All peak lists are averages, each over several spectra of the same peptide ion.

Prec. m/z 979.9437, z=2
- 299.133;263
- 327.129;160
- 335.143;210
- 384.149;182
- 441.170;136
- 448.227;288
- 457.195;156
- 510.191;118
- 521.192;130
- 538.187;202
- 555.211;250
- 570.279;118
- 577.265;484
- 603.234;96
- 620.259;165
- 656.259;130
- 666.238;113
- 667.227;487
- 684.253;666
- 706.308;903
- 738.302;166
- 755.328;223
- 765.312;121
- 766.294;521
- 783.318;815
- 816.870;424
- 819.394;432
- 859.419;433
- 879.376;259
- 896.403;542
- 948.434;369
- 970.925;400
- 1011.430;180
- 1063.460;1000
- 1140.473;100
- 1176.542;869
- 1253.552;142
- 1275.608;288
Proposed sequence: YYGGNEVIDEIEELC(cam)R, probability 0.99
Formula: C84H127N21O31S; Theoretical neutral mass: 1957.8728 Da; Bonds covered: 13 of 15; Order not shown by the fragments: C15-R16
Peak annotations: 299.133 a2 | 327.129 b2 | 335.143 y2 | 384.149 b3 | 441.170 b4 | 448.227 y3 | 538.187 b5-NH3 | 555.211 b5 | 577.265 y4 | 656.259 a6 | 666.238 b6-H2O | 667.227 b6-NH3 | 684.253 b6 | 706.308 y5 | 755.328 a7 | 765.312 b7-H2O | 766.294 b7-NH3 | 783.318 b7 | 816.870 y14++ | 819.394 y6 | 879.376 b8-NH3 | 896.403 b8 | 948.434 y7 | 970.925 p-H2O++ | 1011.430 b9 | 1063.460 y8 | 1140.473 b10 | 1176.542 y9 | 1253.552 b11 | 1275.608 y10

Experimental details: The sample material stems from Zea mays. Fragmented by CID.